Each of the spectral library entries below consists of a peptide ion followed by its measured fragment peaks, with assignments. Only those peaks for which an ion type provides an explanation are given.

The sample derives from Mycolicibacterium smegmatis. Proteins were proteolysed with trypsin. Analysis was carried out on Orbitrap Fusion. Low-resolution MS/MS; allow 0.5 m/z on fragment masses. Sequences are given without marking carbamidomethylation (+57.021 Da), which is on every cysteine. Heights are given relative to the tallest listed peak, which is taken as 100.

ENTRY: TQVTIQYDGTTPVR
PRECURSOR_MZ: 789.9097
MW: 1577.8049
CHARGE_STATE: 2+
|m/e|rel. int. [%]|label|
|:-:|:-:|:-:|
|175.2|57|y1|
|213.1|21|b2-17|
|230.1|100|b2|
|329.1|29|b3|
|371.2|21|y3|
|412.2|22|b4-18|
|525.3|20|b5-18|
|630.4|41|y6|
|1036.6|76|y9|
|1149.6|35|y10|
|1250.7|45|y11|
|1251.6|23|y11 isotope|
|1349.8|34|y12|
Match confidence: firm, 99%

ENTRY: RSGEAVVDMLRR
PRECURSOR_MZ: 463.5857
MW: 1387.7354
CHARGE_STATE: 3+
|m/e|rel. int. [%]|label|
|:-:|:-:|:-:|
|157.1|10|y1-18|
|175.2|51|y1|
|288.3|100|y4^2|
|402.2|7|a4|
|427.3|14|y3-17|
|430.2|27|b4|
|473.3|11|b9^2 or a5|
|480.5|10|y8^2|
|501.3|50|b5|
|502.3|10|b5 isotope|
|558.4|14|y4-17|
|575.4|8|y4|
|600.4|35|b6|
|601.4|10|b6 isotope|
|608.2|12|b11^2 or y11-18^2|
|617.1|40|y11^2|
|673.4|21|y5-17|
|674.4|6|y5-17 isotope|
|690.4|7|y5|
|772.4|10|y6-17|
|773.5|6|y6-17 isotope|
|797.4|8|b8-17|
|814.5|29|b8|
|815.4|12|b8 isotope|
Match confidence: firm, 99%